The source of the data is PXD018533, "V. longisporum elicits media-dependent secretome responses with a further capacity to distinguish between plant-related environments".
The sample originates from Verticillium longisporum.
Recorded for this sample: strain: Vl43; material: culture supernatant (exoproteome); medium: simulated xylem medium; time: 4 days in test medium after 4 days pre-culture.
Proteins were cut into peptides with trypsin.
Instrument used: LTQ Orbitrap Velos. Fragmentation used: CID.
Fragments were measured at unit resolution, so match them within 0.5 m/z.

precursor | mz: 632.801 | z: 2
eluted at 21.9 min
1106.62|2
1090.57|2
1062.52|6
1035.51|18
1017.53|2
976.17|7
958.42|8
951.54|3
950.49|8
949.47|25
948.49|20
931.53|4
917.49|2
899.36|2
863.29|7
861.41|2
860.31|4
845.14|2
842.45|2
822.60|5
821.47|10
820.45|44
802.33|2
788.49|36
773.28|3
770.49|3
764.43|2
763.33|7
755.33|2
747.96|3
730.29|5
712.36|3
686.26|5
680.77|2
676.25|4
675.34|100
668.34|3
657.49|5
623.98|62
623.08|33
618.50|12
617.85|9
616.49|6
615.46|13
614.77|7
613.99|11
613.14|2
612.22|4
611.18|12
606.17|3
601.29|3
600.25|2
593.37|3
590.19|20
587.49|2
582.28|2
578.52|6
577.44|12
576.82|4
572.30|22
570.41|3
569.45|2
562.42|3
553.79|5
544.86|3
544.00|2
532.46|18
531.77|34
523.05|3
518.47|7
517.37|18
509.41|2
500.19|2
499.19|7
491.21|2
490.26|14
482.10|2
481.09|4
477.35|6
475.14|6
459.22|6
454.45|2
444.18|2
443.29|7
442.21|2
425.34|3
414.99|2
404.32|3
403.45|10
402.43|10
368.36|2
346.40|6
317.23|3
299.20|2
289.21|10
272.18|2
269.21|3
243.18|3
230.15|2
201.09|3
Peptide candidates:
- TGASC[Carbamidomethyl]IGTDINR, probability 99%
Elemental formula: C49H85N17O20S; Calculated monoisotopic mass: 1263.5877 Da; Residues the ladder does not order: T1-A3
Assignments:
b3	230.15
y2	289.21
b4-H2O	299.20
b4	317.23
y3	402.43
b5-H2O	459.22
b5	477.35
y4	517.37
b6-H2O	572.30
b6	590.19
y5-NH3	601.29
y5	618.50
precursor-H2O++	623.98
y6	675.34
y6 iso1	676.25
b8-H2O	730.29
y7-H2O	770.49
y7	788.49
b9	863.29
y8-NH3	931.53
y8	948.49
b10-H2O	958.42
y9-H2O	1017.53
y9	1035.51
b11	1090.57